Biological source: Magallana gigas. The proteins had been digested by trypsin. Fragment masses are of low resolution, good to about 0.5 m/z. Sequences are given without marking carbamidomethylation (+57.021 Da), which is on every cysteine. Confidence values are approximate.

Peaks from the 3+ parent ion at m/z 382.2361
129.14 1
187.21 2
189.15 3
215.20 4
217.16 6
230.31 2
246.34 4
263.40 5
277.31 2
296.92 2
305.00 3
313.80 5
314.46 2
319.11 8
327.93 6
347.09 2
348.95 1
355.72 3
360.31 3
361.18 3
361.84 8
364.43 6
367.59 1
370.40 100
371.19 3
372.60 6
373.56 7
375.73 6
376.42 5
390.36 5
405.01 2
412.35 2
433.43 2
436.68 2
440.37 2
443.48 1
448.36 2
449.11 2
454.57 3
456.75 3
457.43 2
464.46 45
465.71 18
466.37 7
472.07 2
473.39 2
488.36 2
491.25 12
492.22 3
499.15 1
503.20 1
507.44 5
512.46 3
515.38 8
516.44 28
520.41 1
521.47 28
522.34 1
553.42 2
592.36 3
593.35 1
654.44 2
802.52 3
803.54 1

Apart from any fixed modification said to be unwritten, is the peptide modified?
Nope.

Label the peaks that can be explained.
187.21 [a2], 215.20 [b2], 246.34 [y5^2+], 296.92 [y6^2+], 327.93 [b6^2+], 390.36 [y4], 464.46 [b9^2+], 465.71 [y9^2+], 491.25 [y5], 492.22 [y5 13C], 516.44 [y10^2+], 553.42 [b5], 592.36 [y6], 593.35 [y6 13C], 654.44 [b6], 802.52 [y8], 803.54 [y8 13C]

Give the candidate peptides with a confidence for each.
LTKPITTATAK
Assignment confidence: almost certain, 99%
Next best: nothing close

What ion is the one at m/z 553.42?
For m/z 553.42, the assignment is b5: the first 5 residues (LTKPI), charge 1+.

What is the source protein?
Talin-1 (A0A8W8NQ89), residues 2164 to 2174; number of other genes with the same peptide: 6.

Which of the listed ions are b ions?
b2, b5, b6 and b9.

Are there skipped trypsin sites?
No.